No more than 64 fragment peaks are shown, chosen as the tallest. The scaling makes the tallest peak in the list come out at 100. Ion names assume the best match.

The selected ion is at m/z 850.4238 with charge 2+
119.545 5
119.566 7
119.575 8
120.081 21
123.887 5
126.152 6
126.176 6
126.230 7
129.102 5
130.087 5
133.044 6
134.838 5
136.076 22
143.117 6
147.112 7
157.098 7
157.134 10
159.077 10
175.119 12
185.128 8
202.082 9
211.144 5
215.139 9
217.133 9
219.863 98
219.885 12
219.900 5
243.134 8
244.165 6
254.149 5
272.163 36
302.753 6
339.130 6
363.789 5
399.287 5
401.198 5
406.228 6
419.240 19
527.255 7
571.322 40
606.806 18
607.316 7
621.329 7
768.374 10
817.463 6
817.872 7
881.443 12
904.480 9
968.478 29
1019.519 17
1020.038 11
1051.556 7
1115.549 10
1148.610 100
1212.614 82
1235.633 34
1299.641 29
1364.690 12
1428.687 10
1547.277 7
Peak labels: 120.081: imm F, 159.077: b2, 175.119: y1, 244.165: a3, 254.149: b3-H2O, 272.163: b3, 401.198: b4, 419.240: y3, 606.806: y10²⁺, 621.329: y5, 768.374: y6, 881.443: y7, 968.478: y8, 1051.556: y9-CH4SO, 1115.549: y9, 1148.610: y10-CH4SO, 1212.614: y10, 1235.633: y11-CH4SO, 1299.641: y11, 1364.690: y12-CH4SO, 1428.687: b13
Putative peptide: TGIESPFSLM(ox)TTFPR
Estimated confidence: 99%
Other contenders: none in contention
Error: +2.6 ppm
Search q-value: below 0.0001
Neutral mass: 1698.833 Da
Residues whose order the peaks leave open: T1-G2

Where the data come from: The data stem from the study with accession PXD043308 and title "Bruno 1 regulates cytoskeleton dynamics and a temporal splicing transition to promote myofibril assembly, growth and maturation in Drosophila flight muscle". This sample is of Drosophila melanogaster origin. Sample conditions: material: flight muscle. The peptides come from proteins digested with trypsin. The instrument was Q Exactive HF, and the fragmentation method was HCD.